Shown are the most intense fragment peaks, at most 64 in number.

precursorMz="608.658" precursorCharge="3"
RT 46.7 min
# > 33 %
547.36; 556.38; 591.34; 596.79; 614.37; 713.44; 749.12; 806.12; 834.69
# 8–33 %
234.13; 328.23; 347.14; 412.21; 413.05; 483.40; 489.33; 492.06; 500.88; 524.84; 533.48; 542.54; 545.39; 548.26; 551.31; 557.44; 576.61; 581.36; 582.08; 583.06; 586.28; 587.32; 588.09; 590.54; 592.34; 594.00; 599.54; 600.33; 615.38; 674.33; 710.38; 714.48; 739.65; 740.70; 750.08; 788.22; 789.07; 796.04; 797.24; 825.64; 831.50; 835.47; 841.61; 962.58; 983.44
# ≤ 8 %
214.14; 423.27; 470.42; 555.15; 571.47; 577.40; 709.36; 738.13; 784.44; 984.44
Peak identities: 234.13 (y2); 347.14 (y3); 614.37 (y6); 713.44 (y7); 841.61 (y8); 749.12 (y14++); 806.12 (y15++); 834.69 (y16++); 214.14 (b2); 328.23 (b3); 581.36 (b5); 710.38 (b6); 983.44 (b9); 556.38 (b10++); 739.65 (b14++); 796.04 (b15++); 483.40 (b9-H2O++); 547.36 (b10-H2O++); 596.79 (b11-H2O++); 615.38 (y6 13C); 714.48 (y7 13C); 984.44 (b9 13C)
First choice: [Carbamidomethyl]-VGNPREDGTQVGPIISK
Probability correct: 0.85
Modifications: carbamidomethylation on the N-terminus; Explained intensity: 57%; Bond coverage: 10 of 16; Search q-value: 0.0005; Precursor neutral mass: 1822.952 Da; Order not shown by the fragments: P4-R5, D7-T9, G12-I14, S16-K17

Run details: Sample source (organism): Staphylococcus aureus subsp. aureus str. Newman. The digest was prepared with trypsin. The fragments were produced by CID. Fragment masses are of low resolution, good to about 0.5 m/z.